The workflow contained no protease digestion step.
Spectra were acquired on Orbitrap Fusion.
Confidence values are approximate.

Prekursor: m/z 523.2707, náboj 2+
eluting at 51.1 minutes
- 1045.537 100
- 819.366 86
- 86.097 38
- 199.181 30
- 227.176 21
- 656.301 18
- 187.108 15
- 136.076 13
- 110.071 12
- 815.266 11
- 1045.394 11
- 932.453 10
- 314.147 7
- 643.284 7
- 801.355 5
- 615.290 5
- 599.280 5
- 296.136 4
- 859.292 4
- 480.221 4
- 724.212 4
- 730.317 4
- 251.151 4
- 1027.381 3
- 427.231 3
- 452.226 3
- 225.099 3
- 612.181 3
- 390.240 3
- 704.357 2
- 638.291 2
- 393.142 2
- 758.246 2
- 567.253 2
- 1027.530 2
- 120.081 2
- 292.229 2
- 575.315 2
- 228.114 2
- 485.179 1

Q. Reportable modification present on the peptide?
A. The answer is no.

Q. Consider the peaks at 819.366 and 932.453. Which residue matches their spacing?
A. The step is 113.087; leucine or isoleucine (L/I) has residue mass 113.084 and matches it.

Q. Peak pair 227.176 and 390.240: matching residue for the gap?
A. Between the peaks lies a gap of 163.064, matching tyrosine (Y), for which the residue mass is 163.063.

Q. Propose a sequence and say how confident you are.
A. LLYGGDLHSA (firm)

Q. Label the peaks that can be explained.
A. imm L/I = 86.097 | imm H = 110.071 | imm Y = 136.076 | a2 = 199.181 | internal HS = 225.099 | b2 = 227.176 | internal LH = 251.151 | y3-H2O = 296.136 | y3 = 314.147 | b3 = 390.240 | internal YGGD = 393.142 | y4 = 427.231 | y6 = 599.280 | y7-H2O = 638.291 | y7 = 656.301 | y8-H2O = 801.355 | y8 = 819.366 | y9 = 932.453 | precursor = 1045.537

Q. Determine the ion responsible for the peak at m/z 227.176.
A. The peak at m/z 227.176 is the ion b2, which here means the first 2 residues (LL), charge 1+.

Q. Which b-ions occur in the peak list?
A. b2 and b3.